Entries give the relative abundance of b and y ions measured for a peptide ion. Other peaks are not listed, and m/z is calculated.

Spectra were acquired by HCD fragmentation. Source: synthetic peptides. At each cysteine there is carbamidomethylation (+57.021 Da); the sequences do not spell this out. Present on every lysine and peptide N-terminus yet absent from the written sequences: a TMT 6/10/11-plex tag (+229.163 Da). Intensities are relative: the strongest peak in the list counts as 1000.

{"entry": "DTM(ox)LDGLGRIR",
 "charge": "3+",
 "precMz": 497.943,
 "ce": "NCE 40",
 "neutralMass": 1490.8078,
 "mz": [175.119, 288.203, 307.708, 336.219, 345.197, 393.733, 446.245, 450.275, 501.326, 593.280, 671.431, 786.458, 821.391],
 "h": [230, 40, 10, 1000, 110, 20, 180, 30, 30, 50, 50, 10, 10],
 "label": ["y1", "y2", "y5²⁺", "y6²⁺", "b1", "y7²⁺", "b2", "y8²⁺", "y4", "b3", "y6", "y7", "b5"]}

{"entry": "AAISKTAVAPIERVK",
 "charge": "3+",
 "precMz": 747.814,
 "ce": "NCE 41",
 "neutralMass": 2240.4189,
 "mz": [301.207, 316.226, 372.244, 376.276, 465.313, 475.344, 485.328, 485.816, 515.837, 521.335, 551.355, 572.361, 600.889, 606.387, 631.445, 636.408, 656.911, 741.476, 760.488, 805.998, 835.540, 879.056, 884.048, 929.618, 935.598, 970.625, 971.117, 1030.666, 1041.662, 1101.703, 1140.730, 1200.772, 1211.767, 1271.809, 1312.815],
 "h": [760, 170, 1000, 950, 190, 270, 520, 110, 410, 80, 870, 230, 660, 50, 240, 470, 60, 60, 50, 100, 70, 190, 60, 100, 140, 460, 150, 50, 420, 90, 170, 100, 140, 50, 130],
 "label": ["b1", "y3²⁺", "b2", "y1", "b5²⁺", "y2", "b3", "y6²⁺", "b6²⁺", "y7²⁺", "b7²⁺", "b4", "b8²⁺", "y9²⁺", "y3", "b9²⁺", "y10²⁺", "b11²⁺", "y4", "b12²⁺", "y11²⁺", "y12²⁺", "b13²⁺", "b5", "y13²⁺", "y6", "y14²⁺", "b6", "y7", "b7", "y8", "b8", "y9", "b9", "y10"]}

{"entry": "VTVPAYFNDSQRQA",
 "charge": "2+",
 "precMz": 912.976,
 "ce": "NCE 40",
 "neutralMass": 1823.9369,
 "mz": [218.114, 329.239, 374.215, 430.286, 502.273, 529.355, 589.305, 697.445, 818.375, 860.508, 965.444, 1128.507, 1199.544, 1296.597, 1395.665, 1496.713],
 "h": [40, 610, 70, 1000, 50, 370, 530, 190, 60, 110, 50, 30, 50, 340, 70, 70],
 "label": ["y2", "b1", "y3", "b2", "y4", "b3", "y5", "b5", "y7", "b6", "y8", "y9", "y10", "y11", "y12", "y13"]}

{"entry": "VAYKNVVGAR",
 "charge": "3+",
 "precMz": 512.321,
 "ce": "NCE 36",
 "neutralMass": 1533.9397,
 "mz": [175.119, 246.156, 303.178, 329.239, 400.276, 402.246, 460.802, 486.811, 501.314, 517.824, 563.339, 567.358, 568.343, 603.861, 615.357, 616.892, 645.403, 680.921, 1206.716],
 "h": [850, 40, 120, 410, 230, 160, 300, 90, 120, 1000, 70, 950, 300, 850, 110, 520, 770, 520, 40],
 "label": ["y1", "y2", "y3", "b1", "b2", "y4", "b4²⁺", "y7²⁺", "y5", "b5²⁺", "b3", "b6²⁺", "y8²⁺", "y9²⁺", "y6", "b7²⁺", "b8²⁺", "b9²⁺", "y9"]}

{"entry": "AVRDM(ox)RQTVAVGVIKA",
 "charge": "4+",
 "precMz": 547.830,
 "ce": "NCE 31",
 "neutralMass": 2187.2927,
 "mz": [336.206, 447.313, 458.589, 491.612, 510.619, 543.642, 560.397, 581.336, 716.487, 765.425, 814.959],
 "h": [143, 1000, 286, 428, 428, 857, 714, 286, 286, 143, 286],
 "label": ["b4²⁺", "y2", "b10³⁺", "b11³⁺", "b12³⁺", "b13³⁺", "y3", "b14³⁺", "y5", "b12²⁺", "b13²⁺"]}

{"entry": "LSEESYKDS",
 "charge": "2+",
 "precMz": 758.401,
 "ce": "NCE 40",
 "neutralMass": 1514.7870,
 "mz": [343.254, 430.286, 559.329, 578.335, 648.366, 688.371, 705.879, 741.398, 775.404, 828.430, 938.467, 957.473, 1086.515, 1173.547],
 "h": [1000, 480, 670, 470, 110, 650, 470, 350, 500, 430, 160, 160, 110, 300],
 "label": ["b1", "b2", "b3", "y3", "b7²⁺", "b4", "b8²⁺", "y4", "b5", "y5", "b6", "y6", "y7", "y8"]}

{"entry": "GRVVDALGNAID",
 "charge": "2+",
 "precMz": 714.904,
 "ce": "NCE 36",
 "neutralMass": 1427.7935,
 "mz": [247.129, 414.250, 443.293, 470.793, 499.303, 556.325, 591.843, 641.430, 648.385, 756.457, 827.494, 940.578, 997.599, 1111.642, 1182.679],
 "h": [60, 50, 20, 60, 110, 1000, 740, 10, 130, 100, 30, 30, 40, 60, 70],
 "label": ["y2", "b6²⁺", "b2", "b7²⁺", "b8²⁺", "b9²⁺", "b10²⁺", "b4", "b11²⁺", "b5", "b6", "b7", "b8", "b9", "b10"]}

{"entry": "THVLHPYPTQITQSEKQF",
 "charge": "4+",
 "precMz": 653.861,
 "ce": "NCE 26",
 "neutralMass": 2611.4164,
 "mz": [166.086, 294.145, 409.248, 425.906, 434.242, 468.593, 498.272, 506.287, 539.306, 539.970, 548.795, 582.656, 611.667, 638.356, 651.403, 702.385, 758.927, 768.417, 773.767, 780.445, 809.451, 816.453, 817.488, 867.477, 873.480, 916.996, 995.536, 1077.604, 1096.584],
 "h": [38, 64, 38, 26, 13, 51, 38, 13, 154, 231, 26, 26, 51, 141, 231, 1000, 539, 51, 321, 128, 128, 51, 77, 295, 38, 13, 115, 64, 51],
 "label": ["y1", "y2", "b5²⁺", "b9³⁺", "y5²⁺", "b10³⁺", "y6²⁺", "b11³⁺", "b7²⁺", "b12³⁺", "y7²⁺", "b13³⁺", "b14³⁺", "b9²⁺", "y3", "b10²⁺", "b11²⁺", "y11²⁺", "b16³⁺", "y4", "b12²⁺", "b17³⁺", "b5", "y5", "b13²⁺", "b14²⁺", "y6", "b7", "y7"]}